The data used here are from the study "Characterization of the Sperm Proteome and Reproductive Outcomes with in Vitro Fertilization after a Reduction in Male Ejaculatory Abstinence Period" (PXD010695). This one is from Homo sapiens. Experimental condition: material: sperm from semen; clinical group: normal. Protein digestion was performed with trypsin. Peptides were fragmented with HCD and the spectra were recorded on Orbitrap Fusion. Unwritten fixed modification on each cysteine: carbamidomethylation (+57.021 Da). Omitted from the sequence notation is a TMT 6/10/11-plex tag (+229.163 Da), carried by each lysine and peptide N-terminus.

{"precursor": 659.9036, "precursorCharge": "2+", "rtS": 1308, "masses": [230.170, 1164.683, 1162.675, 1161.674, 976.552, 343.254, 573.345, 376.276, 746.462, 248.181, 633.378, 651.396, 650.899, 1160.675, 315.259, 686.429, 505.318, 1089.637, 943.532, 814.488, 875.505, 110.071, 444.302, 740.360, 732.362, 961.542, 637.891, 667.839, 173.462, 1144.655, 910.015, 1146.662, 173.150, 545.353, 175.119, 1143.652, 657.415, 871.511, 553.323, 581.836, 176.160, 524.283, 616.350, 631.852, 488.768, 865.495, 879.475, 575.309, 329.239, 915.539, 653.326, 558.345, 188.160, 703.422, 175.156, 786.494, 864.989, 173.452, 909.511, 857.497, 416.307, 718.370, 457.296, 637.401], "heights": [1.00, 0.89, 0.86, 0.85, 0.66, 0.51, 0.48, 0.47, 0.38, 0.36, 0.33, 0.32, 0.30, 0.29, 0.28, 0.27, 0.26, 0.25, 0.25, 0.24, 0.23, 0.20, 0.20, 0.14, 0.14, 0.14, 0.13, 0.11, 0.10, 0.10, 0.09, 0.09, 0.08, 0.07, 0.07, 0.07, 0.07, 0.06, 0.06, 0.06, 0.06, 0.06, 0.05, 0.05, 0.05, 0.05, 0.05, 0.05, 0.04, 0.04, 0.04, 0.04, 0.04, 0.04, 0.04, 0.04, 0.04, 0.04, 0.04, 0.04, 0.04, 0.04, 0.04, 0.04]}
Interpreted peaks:
tag ion 230.17
y6+ 976.55
b1+ 343.25
b3+ 573.35
y1+ 376.28
y4+ 746.46
y3+ 633.38
precursor-NH3++ 651.40
precursor-H2O++ 650.90
a1+ 315.26
b4+ 686.43
y2+ 505.32
b6+ 943.53
b5+ 814.49
y5+ 875.51
b2+ 444.30
a3+ 545.35
y3-NH3+ 616.35
a6+ 915.54
a5+ 786.49
y5-H2O+ 857.50
a2+ 416.31
Sequence: LTELQEK
Estimated confidence: very high, 98%
Modifications: only the fixed ones
Chemical formula: C53[13C]8H105N11[15N]2O18
Error: +1.3 ppm
Bonds covered: 6 of 6
Observed mass: 1317.793 Da
Order not shown by the fragments: none